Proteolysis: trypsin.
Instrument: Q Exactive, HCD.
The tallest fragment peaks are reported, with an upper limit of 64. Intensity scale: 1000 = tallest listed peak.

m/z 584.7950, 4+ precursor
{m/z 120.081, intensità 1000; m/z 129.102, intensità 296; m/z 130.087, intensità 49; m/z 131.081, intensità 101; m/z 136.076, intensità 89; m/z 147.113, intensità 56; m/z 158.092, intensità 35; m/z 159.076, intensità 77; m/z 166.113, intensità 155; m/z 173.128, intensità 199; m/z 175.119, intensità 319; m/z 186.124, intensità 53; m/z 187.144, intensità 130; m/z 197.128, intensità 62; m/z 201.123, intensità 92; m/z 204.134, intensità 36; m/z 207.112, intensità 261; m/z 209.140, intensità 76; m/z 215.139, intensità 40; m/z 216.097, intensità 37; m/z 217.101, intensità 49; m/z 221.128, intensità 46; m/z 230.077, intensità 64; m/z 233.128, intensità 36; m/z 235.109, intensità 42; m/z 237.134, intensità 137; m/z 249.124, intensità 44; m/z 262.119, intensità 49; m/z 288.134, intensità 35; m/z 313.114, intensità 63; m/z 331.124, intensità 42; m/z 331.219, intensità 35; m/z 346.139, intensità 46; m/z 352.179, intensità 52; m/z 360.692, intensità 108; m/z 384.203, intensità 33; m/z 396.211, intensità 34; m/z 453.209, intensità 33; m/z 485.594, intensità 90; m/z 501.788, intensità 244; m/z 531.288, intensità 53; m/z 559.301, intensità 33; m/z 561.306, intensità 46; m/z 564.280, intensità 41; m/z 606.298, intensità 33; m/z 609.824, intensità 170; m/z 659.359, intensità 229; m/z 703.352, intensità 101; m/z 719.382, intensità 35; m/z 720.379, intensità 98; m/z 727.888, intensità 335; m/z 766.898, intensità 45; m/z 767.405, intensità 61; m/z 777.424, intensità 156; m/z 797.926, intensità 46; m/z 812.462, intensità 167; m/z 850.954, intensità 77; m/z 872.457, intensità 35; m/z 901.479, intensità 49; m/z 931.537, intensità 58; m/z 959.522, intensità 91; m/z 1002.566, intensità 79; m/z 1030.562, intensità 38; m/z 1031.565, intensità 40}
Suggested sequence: ASFNDTFVHVTDLSGRETIAR, firm, 99%
Molecular formula: C101H158N30O34
Error: -2.0 ppm
Matched intensity: 68%
Bond coverage: 10 of 20
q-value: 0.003
Neutral mass: 2335.151 Da
Cleavage: one end was not made by the enzyme
Residues the ladder does not order: A1-S2, F3-D5, L13-A20
Ion assignments: 175.12 (y1), 1002.57 (y9), 501.79 (y9++), 559.30 (y10++), 609.82 (y11++), 659.36 (y12++), 727.89 (y13++), 485.59 (y13+++), 777.42 (y14++), 850.95 (y15++), 901.48 (y16++), 159.08 (b2), 158.09 (y1-NH3), 872.46 (y8-NH3), 288.13 (b3-H2O), 131.08 (a2), 173.13 (internal-VT-CO), 187.14 (internal-TI-CO), 197.13 (internal-TI-H2O), 201.12 (internal-VT), 207.11 (internal-SF-CO), 209.14 (internal-VH-CO), 215.14 (internal-TI), 221.13 (internal-TF-CO), 230.08 (internal-ND), 235.11 (internal-SF), 237.13 (internal-VH), 249.12 (internal-TF), 262.12 (internal-FN), 313.11 (internal-NDT-H2O), 331.12 (internal-NDT), 384.20 (internal-FVH), 453.21 (internal-HVTD), 120.08 (imm(F))